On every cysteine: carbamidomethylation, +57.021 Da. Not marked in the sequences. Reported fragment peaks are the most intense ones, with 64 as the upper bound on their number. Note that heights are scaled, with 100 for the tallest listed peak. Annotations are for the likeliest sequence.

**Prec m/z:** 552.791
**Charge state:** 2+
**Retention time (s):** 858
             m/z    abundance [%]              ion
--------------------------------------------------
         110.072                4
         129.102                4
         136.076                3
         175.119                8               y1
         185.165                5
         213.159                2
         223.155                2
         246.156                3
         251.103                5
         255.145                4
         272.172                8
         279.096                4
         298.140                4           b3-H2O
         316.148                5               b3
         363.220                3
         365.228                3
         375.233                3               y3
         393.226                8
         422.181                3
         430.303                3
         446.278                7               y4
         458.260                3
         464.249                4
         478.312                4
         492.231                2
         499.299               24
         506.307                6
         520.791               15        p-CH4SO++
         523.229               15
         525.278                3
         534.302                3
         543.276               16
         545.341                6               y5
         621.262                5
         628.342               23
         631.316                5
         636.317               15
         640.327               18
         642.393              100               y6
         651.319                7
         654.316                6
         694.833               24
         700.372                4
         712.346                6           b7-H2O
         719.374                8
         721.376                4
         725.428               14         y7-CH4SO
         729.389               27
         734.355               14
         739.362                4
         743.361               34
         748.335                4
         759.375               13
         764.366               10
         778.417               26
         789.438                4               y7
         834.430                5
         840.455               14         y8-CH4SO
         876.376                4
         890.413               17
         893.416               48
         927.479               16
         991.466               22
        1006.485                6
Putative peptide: LSDM[+15.9949]PVAISR, probability 99%
Modified residues: oxidation on M4 | Molecular formula: C46H81N13O16S | Share of listed intensity explained: 27% | Backbone bonds with an ion: 6 of 9
Apparently also in the isolation window: GVVHITGGGM[+15.9949]TENIPR/3 at m/z 551.95, with y2 272.172, b4 393.226, y4 499.299, b5 506.307, y5 628.342, y6 729.389, b9 778.417

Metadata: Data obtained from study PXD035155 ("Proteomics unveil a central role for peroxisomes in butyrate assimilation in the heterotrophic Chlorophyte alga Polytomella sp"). Derived from Polytomella sp. SAG 198.80. Recorded for this sample: strain: SAG 198.80; material: cells; medium: HBP medium with butyrate (1 gC/L); time: exponential growth phase. The protease used was trypsin. Spectra were acquired on Q Exactive HF.